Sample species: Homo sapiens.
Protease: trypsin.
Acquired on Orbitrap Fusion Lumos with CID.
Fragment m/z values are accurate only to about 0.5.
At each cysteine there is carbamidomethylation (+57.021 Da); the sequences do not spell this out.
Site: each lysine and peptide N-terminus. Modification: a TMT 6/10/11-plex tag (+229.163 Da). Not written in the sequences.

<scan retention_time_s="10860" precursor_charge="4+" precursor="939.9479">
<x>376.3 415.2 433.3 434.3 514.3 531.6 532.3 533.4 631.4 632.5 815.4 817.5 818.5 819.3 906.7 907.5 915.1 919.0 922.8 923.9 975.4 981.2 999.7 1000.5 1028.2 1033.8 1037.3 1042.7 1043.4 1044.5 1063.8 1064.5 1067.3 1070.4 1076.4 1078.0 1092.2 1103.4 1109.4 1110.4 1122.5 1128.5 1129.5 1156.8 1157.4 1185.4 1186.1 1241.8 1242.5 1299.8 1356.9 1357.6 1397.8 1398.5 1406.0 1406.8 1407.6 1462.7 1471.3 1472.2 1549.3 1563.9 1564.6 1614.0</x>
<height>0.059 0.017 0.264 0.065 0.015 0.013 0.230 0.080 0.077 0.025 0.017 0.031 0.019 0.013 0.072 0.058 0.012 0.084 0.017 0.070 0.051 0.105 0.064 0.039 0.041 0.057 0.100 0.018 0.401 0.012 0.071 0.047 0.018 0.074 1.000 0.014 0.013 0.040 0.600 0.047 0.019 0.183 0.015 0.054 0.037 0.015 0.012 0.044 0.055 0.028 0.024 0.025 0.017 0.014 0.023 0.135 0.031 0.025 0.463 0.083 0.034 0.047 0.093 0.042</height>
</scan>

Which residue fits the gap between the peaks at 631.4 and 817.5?
The step is 186.1; tryptophan (W) has residue mass 186.1 and matches it.

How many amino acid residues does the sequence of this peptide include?
It contains 33 residues.

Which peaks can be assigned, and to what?
y1 at 376.3, y2 at 433.3, y3 at 532.3, y4 at 631.4, y5 at 817.5, b16++ at 906.7, b18++ at 999.7, b19++ at 1028.2, b22++ at 1156.8, b24++ at 1241.8, b27++ at 1406.0, b29++ at 1563.9, y2 isotope at 434.3, y3 isotope at 533.4, y4 isotope at 632.5, y5 isotope at 818.5

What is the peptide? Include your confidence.
GGAFDGTM[Oxidation]NGPFGHGYGEGAGEGIDDVEWVVGK
Confidence in the match: secure, 99%

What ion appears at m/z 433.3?
The peak at m/z 433.3 comes from y2, that is, the last 2 residues (GK), charge 1+.

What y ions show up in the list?
y1, y2, y3, y4 and y5.